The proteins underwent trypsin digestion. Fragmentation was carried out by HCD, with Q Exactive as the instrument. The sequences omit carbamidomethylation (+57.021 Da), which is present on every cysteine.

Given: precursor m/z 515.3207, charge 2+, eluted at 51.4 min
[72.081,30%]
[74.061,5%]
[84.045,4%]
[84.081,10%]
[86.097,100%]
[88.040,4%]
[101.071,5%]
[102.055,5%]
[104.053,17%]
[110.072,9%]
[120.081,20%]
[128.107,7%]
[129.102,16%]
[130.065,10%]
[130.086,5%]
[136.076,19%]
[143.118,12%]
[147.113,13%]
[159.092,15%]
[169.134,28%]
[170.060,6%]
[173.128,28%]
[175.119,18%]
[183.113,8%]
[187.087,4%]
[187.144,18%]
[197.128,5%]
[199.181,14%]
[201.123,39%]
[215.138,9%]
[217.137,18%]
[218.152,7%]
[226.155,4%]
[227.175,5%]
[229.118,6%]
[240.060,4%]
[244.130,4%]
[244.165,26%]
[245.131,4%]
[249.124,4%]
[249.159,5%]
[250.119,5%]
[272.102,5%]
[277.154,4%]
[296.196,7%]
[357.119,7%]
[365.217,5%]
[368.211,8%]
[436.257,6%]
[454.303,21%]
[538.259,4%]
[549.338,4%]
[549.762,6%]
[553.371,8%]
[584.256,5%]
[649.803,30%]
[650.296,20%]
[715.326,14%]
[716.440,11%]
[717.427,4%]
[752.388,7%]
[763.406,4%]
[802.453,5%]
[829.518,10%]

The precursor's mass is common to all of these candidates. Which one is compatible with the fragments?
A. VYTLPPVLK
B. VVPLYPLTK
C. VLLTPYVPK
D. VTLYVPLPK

D
Matched b and y ions stand at 2 for A, 2 for B, 2 for C and 7 for D.

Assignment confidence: 99%
Peak labels: 72.081 -> imm(V), 74.061 -> imm(T), 84.081 -> imm(K-NH3), 86.097 -> imm(L/I), 129.102 -> y1-H2O, 130.086 -> y1-NH3, 136.076 -> imm(Y), 147.113 -> y1, 169.134 -> int VP-CO, 173.128 -> a2, 183.113 -> b2-H2O, 187.144 -> int TL-CO, 197.128 -> int VP, 201.123 -> b2, 215.138 -> int TL, 226.155 -> y2-H2O, 244.165 -> y2, 249.159 -> int LY-CO, 277.154 -> int LY, 296.196 -> b3-H2O, 454.303 -> y4, 553.371 -> y5, 716.440 -> y6, 829.518 -> y7
Another precursor seems to contribute: ILGHDNIMTIAFAK (3+, m/z 515.28): 218.152 -> y2, 227.175 -> b2, 365.217 -> y3, 436.257 -> y4, 549.338 -> y5, 763.406 -> b7